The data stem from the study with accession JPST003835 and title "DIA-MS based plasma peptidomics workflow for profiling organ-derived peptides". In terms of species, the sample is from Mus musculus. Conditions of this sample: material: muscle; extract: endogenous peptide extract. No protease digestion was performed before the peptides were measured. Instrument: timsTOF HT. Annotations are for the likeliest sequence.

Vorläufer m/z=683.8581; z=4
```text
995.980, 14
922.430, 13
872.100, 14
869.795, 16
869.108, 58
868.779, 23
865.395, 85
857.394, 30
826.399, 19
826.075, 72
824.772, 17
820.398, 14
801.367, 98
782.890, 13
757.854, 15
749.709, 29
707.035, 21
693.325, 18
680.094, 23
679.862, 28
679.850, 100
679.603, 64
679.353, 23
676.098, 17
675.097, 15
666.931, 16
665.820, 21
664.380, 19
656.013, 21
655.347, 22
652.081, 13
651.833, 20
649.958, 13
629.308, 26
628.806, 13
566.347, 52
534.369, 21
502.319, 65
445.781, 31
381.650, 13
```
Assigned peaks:
  679.850 parent-NH3++++ M+1
  801.367 y(14)++
  865.395 y(15)++
  826.075 y(21)+++
  502.319 b(8)++
  679.603 parent-NH3++++
  869.108 y(22)+++ M+1
  566.347 b(9)++
  445.781 b(7)++
  679.353 parent-H2O++++
  868.779 y(22)+++
  651.833 y(22)++++
  693.325 y(12)++
  757.854 y(13)++
  628.806 y(11)++
  652.081 y(22)++++ M+1
Top candidate: KKTKEKFLQSEETVRESFSMGSR
P(correct): 0.90
Mods: none
Calculated monoisotopic mass: 2731.3963 Da
Precursor error: +2.6 ppm
Bonds covered: 8 of 22
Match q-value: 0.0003
Source protein: Seminal vesicle secretory protein 4 (Svs4, P18419)
Protein positions: 22-44
Residues whose order the peaks leave open: T3-F7, T13-R23